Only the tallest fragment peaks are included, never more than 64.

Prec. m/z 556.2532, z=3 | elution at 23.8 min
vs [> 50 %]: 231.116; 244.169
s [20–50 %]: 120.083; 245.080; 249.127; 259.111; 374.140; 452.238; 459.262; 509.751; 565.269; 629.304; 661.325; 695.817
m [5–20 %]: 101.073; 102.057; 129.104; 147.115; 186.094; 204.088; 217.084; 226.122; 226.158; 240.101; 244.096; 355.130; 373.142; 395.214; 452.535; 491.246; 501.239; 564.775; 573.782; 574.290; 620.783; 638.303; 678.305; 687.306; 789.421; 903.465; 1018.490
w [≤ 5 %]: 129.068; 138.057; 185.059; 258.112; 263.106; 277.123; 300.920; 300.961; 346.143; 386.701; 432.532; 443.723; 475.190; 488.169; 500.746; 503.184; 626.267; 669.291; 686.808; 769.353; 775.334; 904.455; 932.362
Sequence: EFDEQN(+0.98)NKSDSQPK (confidence 95%)
Mods: deamidation on N6
Formula: C68H103N19O30
Mass error: +15.5 ppm
Share of listed intensity explained: 79%
Cleavages seen: 12 of 13
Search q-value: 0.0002
From protein: Stress response regulator gls24 homolog (CKN69_00100, A0A7Z8G6Y4)
Measured neutral mass: 1665.738 Da
Annotation:
244.169: y2
120.083: imm(F)
565.269: y10-NH3^2
509.751: y9^2
695.817: y12^2
259.111: b2-H2O
245.080: internal DE
249.127: a2
661.325: y6
452.238: y8^2
459.262: y4
374.140: b3-H2O
629.304: y11-H2O^2
129.104: y1-H2O
564.775: y10-H2O^2
574.290: y5
573.782: y10^2
638.303: y11^2
217.084: internal DE-CO
102.057: a1
687.306: y12-NH3^2
1018.490: y9
903.465: y8
395.214: y7^2
226.158: y2-H2O
789.421: y7
501.239: y9-NH3^2
147.115: y1
101.073: imm(Q)
355.130: internal DEQ-H2O
373.142: internal DEQ
240.101: internal EQ-H2O
244.096: internal QN(+0.98)
226.122: internal QP
443.723: y8-NH3^2
503.184: b4-H2O
500.746: y9-H2O^2
686.808: y12-H2O^2
769.353: y13^2
263.106: internal FD
386.701: y7-NH3^2
488.169: internal DEQN(+0.98)
258.112: internal EQ
277.123: b2

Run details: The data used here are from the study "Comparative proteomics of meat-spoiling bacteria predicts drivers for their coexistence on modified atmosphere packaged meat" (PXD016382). Experimental condition: material: bacterial cells; medium: meat simulation medium; time: exponential growth phase. Proteins were subjected to digestion with trypsin. These are HCD spectra acquired on Q Exactive HF-X.